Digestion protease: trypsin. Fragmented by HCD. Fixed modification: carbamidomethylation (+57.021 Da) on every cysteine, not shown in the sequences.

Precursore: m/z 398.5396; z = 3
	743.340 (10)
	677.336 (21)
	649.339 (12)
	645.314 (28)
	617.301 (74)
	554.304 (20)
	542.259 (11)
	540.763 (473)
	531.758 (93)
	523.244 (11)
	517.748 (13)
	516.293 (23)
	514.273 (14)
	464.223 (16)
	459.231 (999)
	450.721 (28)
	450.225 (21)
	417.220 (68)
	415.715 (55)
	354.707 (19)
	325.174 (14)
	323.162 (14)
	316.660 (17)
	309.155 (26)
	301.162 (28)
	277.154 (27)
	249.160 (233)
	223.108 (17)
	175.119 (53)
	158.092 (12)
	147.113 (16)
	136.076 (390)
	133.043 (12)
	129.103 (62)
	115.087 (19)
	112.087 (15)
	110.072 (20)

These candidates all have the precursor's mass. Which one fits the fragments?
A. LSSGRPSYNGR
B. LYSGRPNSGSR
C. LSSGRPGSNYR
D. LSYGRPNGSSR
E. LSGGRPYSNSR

B fits best. How many b and y ions does each candidate match? 2 for A, 7 for B, 2 for C, 5 for D and 2 for E.

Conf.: firm
Labelled peaks: [(459.231, "y9^2+"), (540.763, "y10^2+"), (136.076, "imm(Y)"), (249.160, "a2"), (531.758, "y10-18^2+"), (617.301, "y6"), (415.715, "y8^2+"), (175.119, "y1"), (301.162, "y3-18"), (450.721, "y9-17^2+"), (277.154, "b2"), (309.155, "y6^2+"), (450.225, "y9-18^2+"), (464.223, "int(YSGR)"), (112.087, "imm(R-17)"), (158.092, "y1-17")]